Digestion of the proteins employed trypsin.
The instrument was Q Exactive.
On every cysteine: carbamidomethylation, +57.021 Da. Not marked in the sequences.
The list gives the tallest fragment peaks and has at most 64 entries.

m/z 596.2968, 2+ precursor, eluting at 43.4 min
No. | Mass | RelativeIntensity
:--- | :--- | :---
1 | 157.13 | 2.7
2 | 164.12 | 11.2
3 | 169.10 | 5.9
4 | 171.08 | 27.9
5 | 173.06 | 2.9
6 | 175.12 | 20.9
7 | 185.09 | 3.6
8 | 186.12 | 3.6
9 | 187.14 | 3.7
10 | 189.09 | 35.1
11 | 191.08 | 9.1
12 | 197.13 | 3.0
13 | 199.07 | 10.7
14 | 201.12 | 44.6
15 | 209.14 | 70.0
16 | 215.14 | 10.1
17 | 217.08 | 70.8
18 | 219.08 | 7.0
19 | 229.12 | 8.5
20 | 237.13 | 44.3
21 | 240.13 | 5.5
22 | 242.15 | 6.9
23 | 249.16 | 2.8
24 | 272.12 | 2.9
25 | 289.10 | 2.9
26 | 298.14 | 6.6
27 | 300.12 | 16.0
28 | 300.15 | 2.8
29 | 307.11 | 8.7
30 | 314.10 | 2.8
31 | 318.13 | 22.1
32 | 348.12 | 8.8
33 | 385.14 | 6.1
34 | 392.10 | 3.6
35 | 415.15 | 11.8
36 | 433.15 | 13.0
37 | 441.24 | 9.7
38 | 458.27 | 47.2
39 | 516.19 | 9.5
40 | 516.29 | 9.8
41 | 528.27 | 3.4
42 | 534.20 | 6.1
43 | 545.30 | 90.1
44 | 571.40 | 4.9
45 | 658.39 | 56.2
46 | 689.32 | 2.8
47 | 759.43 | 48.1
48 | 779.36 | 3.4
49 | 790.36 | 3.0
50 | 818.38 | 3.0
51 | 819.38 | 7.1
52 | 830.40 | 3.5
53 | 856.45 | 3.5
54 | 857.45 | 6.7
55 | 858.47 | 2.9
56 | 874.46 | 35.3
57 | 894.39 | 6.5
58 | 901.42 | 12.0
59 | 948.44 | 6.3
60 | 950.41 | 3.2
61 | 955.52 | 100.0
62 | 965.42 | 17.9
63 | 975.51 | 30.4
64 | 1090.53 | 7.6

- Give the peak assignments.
  y1 +R = 175.12, y4 +PSV = 458.27, y5 +S = 545.30, y6 +L = 658.39, y7 +T = 759.43, y8 +D = 874.46, y9 +T = 975.51, y10 +D = 1090.53, b2 +TD = 217.08, b3 +T = 318.13, b4 +D = 433.15, b5 +T = 534.20, y4-NH3 = 441.24, y5-NH3 = 528.27, y8-H2O = 856.45, b2-H2O = 199.07, b3-H2O = 300.12, b4-H2O = 415.15, b5-H2O = 516.19, a2 = 189.09, int. SP = 185.09, int. TL-CO = 187.14, int. TL-H2O = 197.13, int. LS = 201.12, int. TL = 215.14, int. SPS = 272.12

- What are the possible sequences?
  TDTDTLSPSVR
P(correct): 99%
Close rivals: -